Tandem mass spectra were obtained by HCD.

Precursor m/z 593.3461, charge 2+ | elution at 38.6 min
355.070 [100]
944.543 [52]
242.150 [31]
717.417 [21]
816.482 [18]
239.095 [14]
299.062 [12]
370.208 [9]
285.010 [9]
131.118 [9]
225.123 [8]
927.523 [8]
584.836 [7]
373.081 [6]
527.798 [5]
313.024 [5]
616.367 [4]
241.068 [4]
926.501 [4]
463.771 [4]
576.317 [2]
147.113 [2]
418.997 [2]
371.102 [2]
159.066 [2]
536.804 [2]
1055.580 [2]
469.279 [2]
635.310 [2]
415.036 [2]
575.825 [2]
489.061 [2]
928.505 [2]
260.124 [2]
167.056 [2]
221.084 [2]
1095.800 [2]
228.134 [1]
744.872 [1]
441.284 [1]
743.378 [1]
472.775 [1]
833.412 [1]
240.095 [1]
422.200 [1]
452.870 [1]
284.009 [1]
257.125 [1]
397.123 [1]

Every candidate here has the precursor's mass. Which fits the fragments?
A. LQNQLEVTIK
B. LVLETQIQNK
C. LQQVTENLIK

LQQVTENLIK, candidate C.

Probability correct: 99%
Labelled peaks: 147.113 is y(1); 225.123 is b(2)-NH3; 228.134 is internal QV; 242.150 is b(2); 257.125 is internal QQ; 370.208 is b(3); 441.284 is a(4); 463.771 is y(8)-H2O²⁺; 469.279 is b(4); 472.775 is y(8)²⁺; 527.798 is y(9)-H2O²⁺; 536.804 is y(9)²⁺; 584.836 is p-NH3²⁺; 616.367 is y(5); 717.417 is y(6); 816.482 is y(7); 926.501 is b(8); 927.523 is y(8)-NH3; 944.543 is y(8); 1055.580 is y(9)-NH3